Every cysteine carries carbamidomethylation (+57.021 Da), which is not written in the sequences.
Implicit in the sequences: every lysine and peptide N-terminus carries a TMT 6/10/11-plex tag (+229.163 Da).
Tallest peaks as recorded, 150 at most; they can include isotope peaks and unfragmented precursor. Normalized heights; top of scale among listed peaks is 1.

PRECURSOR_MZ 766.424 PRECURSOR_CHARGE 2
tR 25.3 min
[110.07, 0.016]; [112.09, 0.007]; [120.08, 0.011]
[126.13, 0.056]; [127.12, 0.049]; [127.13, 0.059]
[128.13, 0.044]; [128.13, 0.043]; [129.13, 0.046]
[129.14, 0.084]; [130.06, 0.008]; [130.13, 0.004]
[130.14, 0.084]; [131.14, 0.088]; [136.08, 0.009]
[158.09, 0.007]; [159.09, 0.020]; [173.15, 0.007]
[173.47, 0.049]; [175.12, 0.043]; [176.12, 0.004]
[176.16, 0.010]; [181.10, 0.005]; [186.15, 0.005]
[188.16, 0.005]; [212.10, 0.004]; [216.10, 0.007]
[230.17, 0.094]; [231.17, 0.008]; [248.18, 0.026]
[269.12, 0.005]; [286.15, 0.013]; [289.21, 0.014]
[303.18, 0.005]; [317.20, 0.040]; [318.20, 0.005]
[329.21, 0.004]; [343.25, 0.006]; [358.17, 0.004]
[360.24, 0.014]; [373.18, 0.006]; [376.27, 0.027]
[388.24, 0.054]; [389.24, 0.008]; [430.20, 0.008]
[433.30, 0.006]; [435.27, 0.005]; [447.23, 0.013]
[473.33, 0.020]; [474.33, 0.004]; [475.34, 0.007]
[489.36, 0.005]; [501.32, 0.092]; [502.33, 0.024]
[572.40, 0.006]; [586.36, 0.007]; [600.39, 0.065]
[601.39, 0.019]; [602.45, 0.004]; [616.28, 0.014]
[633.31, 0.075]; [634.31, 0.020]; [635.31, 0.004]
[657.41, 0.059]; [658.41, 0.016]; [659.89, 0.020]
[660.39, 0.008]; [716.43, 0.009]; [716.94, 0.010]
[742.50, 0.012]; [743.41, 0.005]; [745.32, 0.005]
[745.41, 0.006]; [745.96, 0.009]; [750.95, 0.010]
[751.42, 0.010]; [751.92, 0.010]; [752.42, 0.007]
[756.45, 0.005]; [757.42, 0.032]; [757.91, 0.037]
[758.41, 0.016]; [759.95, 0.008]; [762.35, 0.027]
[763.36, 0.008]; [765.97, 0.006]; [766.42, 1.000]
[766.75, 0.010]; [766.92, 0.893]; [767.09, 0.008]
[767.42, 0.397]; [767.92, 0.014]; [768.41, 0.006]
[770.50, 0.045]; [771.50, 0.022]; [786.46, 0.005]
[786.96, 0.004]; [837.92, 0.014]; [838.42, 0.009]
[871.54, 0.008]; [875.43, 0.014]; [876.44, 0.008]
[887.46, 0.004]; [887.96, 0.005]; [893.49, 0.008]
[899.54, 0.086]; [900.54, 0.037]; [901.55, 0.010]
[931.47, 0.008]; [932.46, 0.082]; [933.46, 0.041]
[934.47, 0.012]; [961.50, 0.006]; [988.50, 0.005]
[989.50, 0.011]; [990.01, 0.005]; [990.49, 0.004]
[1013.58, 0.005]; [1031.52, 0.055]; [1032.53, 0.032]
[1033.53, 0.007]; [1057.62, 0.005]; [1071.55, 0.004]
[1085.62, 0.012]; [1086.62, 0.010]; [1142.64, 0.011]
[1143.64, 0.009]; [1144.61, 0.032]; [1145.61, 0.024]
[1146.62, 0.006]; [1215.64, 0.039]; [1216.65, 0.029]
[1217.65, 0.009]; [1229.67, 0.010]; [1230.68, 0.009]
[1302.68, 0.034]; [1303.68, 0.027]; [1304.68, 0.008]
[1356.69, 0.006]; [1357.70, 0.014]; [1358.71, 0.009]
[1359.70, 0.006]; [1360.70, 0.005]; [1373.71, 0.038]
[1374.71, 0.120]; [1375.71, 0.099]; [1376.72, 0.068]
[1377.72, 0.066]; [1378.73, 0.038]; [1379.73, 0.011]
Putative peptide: SALVGIEWGSQR
Confidence in the match: 99%
Modifications: only the fixed ones
Chemical formula: C65[13C]4H111N18[15N]O20
From protein: Inositol-1-monophosphatase (CTHT_0038440, G0S8K8)
Neutral mass: 1530.833 Da
Order not shown by the fragments: none
Matched peaks: 112.09 R-NH3 immonium, 126.13 reporter ion, 127.12 reporter ion, 127.13 reporter ion, 128.13 reporter ion, 128.13 reporter ion, 129.13 reporter ion, 129.14 reporter ion, 130.13 reporter ion, 130.14 reporter ion, 131.14 reporter ion, 158.09 y1-NH3, 159.09 W immonium, 175.12 y1, 176.12 y1 isotope, 216.10 SQ internal, 230.17 intact tag, 231.17 intact tag isotope, 286.15 y2-NH3, 289.21 a1, 303.18 y2, 317.20 b1, 318.20 b1 isotope, 360.24 a2, 373.18 y3-NH3, 388.24 b2, 389.24 b2 isotope, 430.20 y4-NH3, 447.23 y4, 473.33 a3, 474.33 a3 isotope, 501.32 b3, 502.33 b3 isotope, 572.40 a4, 600.39 b4, 601.39 b4 isotope, 616.28 y5-NH3, 633.31 y5, 634.31 y5 isotope, 635.31 y5 2nd isotope, 657.41 b5, 658.41 b5 isotope, 742.50 a6, 745.32 y6-NH3, 757.42 precursor-H2O^2+, 757.91 precursor-NH3^2+, 758.41 precursor-NH3^2+ isotope, 762.35 y6, 763.36 y6 isotope, 766.42 precursor^2+, 766.92 precursor^2+ isotope, 767.42 precursor^2+ 2nd isotope, 767.92 precursor^2+ 3rd isotope, 770.50 b6, 771.50 b6 isotope, 871.54 a7, 875.43 y7, 876.44 y7 isotope, 899.54 b7, 900.54 b7 isotope, 901.55 b7 2nd isotope, 932.46 y8, 933.46 y8 isotope, 934.47 y8 2nd isotope, 1031.52 y9, 1032.53 y9 isotope, 1033.53 y9 2nd isotope, 1057.62 a8, 1085.62 b8, 1086.62 b8 isotope, 1142.64 b9, 1143.64 b9 isotope, 1144.61 y10, 1145.61 y10 isotope, 1146.62 y10 2nd isotope, 1215.64 y11, 1216.65 y11 isotope, 1217.65 y11 2nd isotope, 1229.67 b10, 1230.68 b10 isotope

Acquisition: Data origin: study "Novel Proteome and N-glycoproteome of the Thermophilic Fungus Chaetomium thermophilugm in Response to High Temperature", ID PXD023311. In terms of species, the sample is from Thermochaetoides thermophila. Sample conditions: strain: CGMCC 3.17990; material: mycelium; medium: CCM medium; time: 3 days growth; temperature: 30, 50 and 55 °C mixed in one TMT set; fraction: 17. Digestion: trypsin. These are HCD spectra acquired on Q Exactive Plus.